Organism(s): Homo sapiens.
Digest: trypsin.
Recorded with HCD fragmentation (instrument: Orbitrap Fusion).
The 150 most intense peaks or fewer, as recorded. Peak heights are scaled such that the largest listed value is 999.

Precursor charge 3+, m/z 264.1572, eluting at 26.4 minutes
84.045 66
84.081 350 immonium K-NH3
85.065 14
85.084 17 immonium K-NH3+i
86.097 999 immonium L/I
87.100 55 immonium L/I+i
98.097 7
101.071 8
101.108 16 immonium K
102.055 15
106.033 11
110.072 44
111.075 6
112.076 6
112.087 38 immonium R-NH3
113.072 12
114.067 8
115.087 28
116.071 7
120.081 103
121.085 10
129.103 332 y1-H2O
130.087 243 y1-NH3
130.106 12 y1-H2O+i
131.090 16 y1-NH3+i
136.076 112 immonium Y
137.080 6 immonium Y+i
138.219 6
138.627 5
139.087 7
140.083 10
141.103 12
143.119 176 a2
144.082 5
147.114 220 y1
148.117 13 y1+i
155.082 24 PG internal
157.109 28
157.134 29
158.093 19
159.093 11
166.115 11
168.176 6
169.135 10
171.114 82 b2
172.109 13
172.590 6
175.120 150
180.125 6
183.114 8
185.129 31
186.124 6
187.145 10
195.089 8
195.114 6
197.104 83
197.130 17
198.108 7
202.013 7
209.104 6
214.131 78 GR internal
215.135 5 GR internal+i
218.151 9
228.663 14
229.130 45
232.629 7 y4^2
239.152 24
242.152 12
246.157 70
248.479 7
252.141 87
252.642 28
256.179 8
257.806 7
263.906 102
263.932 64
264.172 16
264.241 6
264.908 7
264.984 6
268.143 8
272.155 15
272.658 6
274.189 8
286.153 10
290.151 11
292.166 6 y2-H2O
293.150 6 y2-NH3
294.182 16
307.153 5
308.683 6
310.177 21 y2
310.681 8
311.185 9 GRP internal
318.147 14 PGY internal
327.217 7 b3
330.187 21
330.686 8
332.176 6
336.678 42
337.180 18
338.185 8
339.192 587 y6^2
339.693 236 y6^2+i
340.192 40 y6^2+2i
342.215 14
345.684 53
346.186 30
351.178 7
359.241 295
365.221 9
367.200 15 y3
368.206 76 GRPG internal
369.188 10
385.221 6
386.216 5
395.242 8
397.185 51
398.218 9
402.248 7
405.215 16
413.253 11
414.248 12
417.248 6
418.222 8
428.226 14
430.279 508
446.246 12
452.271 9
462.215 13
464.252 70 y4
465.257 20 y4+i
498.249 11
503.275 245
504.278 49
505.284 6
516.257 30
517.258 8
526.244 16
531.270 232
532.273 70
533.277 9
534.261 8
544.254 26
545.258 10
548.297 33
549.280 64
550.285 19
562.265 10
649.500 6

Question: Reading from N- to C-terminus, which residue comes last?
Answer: Lysine, i.e. K.

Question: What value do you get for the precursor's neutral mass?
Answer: By the relation M = (m/z − 1.00728) × 3, M is 789.450 Da.

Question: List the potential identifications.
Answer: IGRPGYK
Certainty: 99%